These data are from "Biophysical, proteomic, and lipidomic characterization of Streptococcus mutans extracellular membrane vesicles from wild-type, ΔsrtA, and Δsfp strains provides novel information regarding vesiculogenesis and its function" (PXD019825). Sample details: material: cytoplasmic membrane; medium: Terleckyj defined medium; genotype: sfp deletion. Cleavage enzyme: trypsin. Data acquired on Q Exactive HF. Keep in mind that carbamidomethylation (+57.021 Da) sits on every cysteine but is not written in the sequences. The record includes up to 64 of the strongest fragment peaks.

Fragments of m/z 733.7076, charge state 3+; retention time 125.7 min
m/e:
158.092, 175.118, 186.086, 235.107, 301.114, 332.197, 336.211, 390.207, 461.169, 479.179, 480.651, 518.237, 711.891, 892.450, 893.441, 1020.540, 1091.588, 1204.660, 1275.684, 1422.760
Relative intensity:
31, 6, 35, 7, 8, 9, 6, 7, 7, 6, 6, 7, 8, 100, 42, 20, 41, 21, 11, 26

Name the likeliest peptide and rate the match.
- NADFDTIFALAKPYLESAGR	99%

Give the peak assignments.
* 175.118 = y1
* 390.207 = y4
* 892.450 = y8
* 1020.540 = y9
* 1091.588 = y10
* 1204.660 = y11
* 1275.684 = y12
* 1422.760 = y13
* 711.891 = y13++
* 186.086 = b2
* 301.114 = b3
* 158.092 = a2
* 332.197 = internal IFA